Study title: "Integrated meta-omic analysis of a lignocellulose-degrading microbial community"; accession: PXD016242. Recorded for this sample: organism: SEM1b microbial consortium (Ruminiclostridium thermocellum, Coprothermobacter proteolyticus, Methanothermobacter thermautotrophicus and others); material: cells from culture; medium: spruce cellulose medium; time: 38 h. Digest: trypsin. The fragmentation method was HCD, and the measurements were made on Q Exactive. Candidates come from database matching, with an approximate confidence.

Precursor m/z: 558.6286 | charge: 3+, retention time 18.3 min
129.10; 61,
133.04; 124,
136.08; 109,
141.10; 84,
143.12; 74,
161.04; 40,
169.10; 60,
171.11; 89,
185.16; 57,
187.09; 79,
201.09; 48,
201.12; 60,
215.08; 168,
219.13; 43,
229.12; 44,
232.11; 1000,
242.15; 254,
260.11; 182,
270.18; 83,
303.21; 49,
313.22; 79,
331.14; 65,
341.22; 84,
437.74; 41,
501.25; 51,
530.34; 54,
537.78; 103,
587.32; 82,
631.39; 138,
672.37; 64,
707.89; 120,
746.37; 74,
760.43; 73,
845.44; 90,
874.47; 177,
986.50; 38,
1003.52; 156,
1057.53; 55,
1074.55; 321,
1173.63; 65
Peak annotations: 303.21 y2, 530.34 y4, 631.39 y5, 760.43 y6, 874.47 y7, 437.74 y7^2, 1003.52 y8, 1074.55 y9, 537.78 y9^2, 1173.63 y10, 587.32 y10^2, 672.37 y12^2, 707.89 y13^2, 260.11 b2, 331.14 b3, 501.25 b5, 129.10 y1-H2O, 986.50 y8-NH3, 1057.53 y9-NH3, 133.04 a1, 232.11 a2, 143.12 internal VA-CO, 171.11 internal VA, 201.09 internal AE, 242.15 internal AGL, 270.18 internal GLV, 341.22 internal VAGL
Interpretation: C[Carbamidomethyl]VAGLVAENETNIRK (near certain, 99%)
Elemental formula: C69H120N22O24S
Calculated mass: 1672.8567 Da
Precursor mass error: +4.4 ppm
Measured neutral mass: 1672.864 Da
Specificity: one end was not made by the enzyme
Residues the ladder does not order: C1-V2, G4-L5, N12-I13, R14-K15